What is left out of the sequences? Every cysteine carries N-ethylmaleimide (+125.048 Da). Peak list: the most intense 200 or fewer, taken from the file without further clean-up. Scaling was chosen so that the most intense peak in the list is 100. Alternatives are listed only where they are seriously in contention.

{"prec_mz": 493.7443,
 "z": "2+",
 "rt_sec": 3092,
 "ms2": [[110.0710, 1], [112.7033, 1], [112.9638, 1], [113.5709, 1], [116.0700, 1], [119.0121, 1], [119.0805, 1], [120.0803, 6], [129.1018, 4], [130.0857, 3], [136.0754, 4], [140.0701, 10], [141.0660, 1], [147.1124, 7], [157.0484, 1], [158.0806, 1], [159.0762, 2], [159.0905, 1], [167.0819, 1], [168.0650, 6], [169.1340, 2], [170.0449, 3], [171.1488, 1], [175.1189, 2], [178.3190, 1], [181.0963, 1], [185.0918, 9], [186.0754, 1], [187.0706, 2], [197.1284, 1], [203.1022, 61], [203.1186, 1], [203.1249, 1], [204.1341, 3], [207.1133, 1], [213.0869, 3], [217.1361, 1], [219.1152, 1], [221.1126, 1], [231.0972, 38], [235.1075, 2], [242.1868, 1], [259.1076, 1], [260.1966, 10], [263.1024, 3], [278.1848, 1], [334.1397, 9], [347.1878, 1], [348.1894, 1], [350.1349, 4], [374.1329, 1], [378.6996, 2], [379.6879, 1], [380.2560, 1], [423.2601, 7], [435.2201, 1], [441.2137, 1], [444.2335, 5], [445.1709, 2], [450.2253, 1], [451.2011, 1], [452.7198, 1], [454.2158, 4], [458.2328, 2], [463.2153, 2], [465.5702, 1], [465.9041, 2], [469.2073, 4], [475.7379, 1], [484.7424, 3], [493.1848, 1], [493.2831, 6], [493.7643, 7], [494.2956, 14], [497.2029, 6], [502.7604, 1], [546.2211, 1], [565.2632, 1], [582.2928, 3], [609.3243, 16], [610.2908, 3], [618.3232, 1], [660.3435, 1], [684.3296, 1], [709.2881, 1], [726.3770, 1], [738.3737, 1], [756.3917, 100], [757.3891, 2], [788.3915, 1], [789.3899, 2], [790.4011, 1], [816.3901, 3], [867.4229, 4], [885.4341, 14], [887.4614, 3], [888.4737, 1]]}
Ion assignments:
* 120.0803 = immonium F
* 129.1018 = y1-H2O
* 130.0857 = y1-NH3
* 136.0754 = immonium Y
* 147.1124 = y1
* 159.0762 = internal DA-CO
* 187.0706 = internal DA
* 203.1022 = a2
* 207.1133 = internal AY-CO
* 213.0869 = b2-H2O
* 231.0972 = b2
* 235.1075 = internal AY
* 242.1868 = y2-H2O
* 260.1966 = y2
* 263.1024 = internal FD
* 334.1397 = internal FDA
* 348.1894 = internal AYL
* 350.1349 = internal DAY
* 378.6996 = y6^2
* 423.2601 = y3
* 463.2153 = internal DAYL
* 484.7424 = precursor-H2O^2
* 497.2029 = internal FDAY
* 546.2211 = b5-H2O
* 609.3243 = y5
* 709.2881 = b6-H2O
* 756.3917 = y6
* 757.3891 = y6 M+1
* 867.4229 = y7-H2O
* 885.4341 = y7
Shortlist:
1. TEFDAYLK (99%)
Calculated mass: 985.4757 Da
Mass error: -1.6 ppm
Explained intensity: 70%
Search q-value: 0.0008
Order not shown by the fragments: D4-A5

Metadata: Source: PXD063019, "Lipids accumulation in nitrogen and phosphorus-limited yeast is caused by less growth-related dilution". Species in the dataset: Yarrowia lipolytica and Rhodotorula toruloides. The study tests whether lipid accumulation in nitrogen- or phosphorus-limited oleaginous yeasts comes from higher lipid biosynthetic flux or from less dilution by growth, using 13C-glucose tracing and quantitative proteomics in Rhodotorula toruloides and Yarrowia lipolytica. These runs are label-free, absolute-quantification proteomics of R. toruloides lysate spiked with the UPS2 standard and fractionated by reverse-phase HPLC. Sample details: strain: IFO0880; material: cells; method: label-free data-dependent acquisition, Orbitrap Fusion Lumos. Proteolysis: trypsin. Fragmentation method: HCD.